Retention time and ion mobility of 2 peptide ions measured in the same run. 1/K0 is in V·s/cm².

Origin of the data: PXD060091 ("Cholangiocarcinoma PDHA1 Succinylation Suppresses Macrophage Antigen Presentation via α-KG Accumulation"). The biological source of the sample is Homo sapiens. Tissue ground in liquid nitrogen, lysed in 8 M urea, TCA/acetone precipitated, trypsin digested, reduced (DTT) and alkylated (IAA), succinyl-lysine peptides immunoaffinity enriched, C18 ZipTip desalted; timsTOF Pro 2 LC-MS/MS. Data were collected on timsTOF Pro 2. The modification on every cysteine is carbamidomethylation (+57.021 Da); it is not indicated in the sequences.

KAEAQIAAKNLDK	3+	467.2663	6.5	0.799
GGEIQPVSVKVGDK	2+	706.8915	17.4	0.980